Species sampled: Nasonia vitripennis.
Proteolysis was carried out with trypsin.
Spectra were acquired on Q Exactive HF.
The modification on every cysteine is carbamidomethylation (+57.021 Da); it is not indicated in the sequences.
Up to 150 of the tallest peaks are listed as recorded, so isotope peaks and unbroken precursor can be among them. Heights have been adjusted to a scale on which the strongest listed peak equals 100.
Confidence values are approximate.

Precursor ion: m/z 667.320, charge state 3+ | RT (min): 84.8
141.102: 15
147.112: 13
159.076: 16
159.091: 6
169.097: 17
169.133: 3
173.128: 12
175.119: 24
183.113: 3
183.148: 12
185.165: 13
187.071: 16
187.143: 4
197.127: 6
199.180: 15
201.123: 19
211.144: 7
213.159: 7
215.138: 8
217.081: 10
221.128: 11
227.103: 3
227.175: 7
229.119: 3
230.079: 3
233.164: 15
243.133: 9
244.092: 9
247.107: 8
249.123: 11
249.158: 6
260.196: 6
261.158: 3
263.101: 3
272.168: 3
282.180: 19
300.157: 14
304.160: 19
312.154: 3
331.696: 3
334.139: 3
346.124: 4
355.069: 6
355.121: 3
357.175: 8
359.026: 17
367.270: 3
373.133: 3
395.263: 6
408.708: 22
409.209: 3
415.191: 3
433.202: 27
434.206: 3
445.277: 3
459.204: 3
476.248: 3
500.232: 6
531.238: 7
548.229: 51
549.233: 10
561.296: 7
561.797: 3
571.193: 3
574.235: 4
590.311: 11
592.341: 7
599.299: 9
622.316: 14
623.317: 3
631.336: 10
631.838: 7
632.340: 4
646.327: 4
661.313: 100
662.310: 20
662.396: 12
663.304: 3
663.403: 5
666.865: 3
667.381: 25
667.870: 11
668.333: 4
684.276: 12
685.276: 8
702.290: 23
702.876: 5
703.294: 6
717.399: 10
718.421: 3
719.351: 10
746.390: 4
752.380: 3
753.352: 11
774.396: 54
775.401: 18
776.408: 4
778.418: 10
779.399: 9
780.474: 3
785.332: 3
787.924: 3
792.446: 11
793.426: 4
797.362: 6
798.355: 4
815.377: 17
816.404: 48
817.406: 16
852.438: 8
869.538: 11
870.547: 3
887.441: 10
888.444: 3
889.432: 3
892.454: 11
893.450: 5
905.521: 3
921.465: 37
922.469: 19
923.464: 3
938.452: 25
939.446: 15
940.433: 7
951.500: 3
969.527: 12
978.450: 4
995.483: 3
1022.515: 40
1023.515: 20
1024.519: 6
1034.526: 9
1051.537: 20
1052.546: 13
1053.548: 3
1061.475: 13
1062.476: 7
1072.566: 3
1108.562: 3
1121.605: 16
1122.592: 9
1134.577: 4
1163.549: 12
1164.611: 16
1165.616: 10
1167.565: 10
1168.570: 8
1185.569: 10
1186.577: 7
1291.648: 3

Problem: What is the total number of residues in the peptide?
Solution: The peptide has 16 residues.

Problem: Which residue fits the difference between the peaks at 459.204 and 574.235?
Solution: Measured gap 115.031 versus residue mass 115.027: a match to aspartate (D).

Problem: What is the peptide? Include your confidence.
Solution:
* ISEEDQLYTFILDEER [0.99]

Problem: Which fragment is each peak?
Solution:
661.31 y5
774.40 y6
548.23 y4
1022.52 y8
921.47 y7
433.20 y3
175.12 y1
702.29 b6
1023.52 y8 iso1
922.47 y7 iso1
304.16 y2
201.12 b2
775.40 y6 iso1
815.38 b7
1061.48 b9-H2O
173.13 a2
684.28 b6-H2O
1185.57 y9
549.23 y4 iso1
1167.57 y9-H2O
1168.57 y9-H2O iso1
357.18 internal DQL
685.28 b6-H2O iso1
1186.58 y9 iso1
1062.48 b9-H2O iso1
703.29 b6 iso1
1024.52 y8 iso2
797.36 b7-H2O
978.45 b8
574.24 b5
798.36 b7-NH3
776.41 y6 iso2
346.12 internal SEE
459.20 b4
434.21 y3 iso1
373.13 internal EDQ
415.19 y3-H2O
312.15 b3-H2O
355.12 internal EDQ-H2O
183.11 b2-H2O